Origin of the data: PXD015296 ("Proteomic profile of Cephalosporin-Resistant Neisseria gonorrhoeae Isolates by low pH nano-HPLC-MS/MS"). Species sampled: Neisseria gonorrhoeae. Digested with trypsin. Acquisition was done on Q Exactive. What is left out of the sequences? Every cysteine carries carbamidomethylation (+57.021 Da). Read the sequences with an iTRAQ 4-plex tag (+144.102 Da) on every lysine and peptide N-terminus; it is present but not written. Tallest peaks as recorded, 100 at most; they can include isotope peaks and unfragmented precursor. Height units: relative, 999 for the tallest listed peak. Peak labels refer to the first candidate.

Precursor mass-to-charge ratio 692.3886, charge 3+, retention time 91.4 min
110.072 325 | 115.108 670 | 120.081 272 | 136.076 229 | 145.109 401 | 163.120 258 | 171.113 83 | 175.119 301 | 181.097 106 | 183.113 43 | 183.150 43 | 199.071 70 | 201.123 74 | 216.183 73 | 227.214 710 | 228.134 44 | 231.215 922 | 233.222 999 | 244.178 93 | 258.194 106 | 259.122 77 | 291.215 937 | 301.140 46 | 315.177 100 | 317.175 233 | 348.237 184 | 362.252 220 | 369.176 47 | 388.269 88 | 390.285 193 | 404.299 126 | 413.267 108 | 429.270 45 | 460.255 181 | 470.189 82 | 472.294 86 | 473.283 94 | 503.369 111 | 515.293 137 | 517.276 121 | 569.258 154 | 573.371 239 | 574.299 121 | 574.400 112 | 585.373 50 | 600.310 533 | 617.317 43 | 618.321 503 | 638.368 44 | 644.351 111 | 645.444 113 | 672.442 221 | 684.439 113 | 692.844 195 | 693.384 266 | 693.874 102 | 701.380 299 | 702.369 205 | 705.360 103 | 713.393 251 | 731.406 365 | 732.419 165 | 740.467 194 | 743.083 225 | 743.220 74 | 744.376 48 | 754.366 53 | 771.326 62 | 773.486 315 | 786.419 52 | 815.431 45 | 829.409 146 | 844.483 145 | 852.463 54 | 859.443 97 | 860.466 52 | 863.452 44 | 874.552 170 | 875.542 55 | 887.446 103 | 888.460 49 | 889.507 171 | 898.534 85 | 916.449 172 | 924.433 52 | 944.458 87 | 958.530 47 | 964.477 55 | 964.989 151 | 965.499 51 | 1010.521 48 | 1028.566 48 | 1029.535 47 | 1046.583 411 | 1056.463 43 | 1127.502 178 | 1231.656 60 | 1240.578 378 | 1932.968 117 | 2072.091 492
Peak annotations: y(1)+ (175.119); y(5)+ (573.371); y(6)+ (672.442); y(7)+ (773.486); y(10)+ (1046.583); y(12)+ (1231.656); b(1)+ (244.178); b(3)+ (460.255); b(4)+ (517.276); b(5)+ (618.321); b(6)+ (731.406); b(7)+ (844.483); b(8)+ (958.530); y(10)-H2O+ (1028.566); b(5)-H2O+ (600.310); b(6)-H2O+ (713.393); a(1)+ (216.183); cleaved tag (145.109); tag reporter (115.108)
ID: VSEGTLLNAGDTTVLATIR [99%]
Mods: only the fixed ones
Elemental formula: C86[13C]3H155N24[15N]O31
Calculated mass: 2074.1392 Da
Error: +2.3 ppm
Bonds covered: 12 of 18
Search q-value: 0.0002
Stretches of unproven order: S2-E3, G10-T12, L15-I18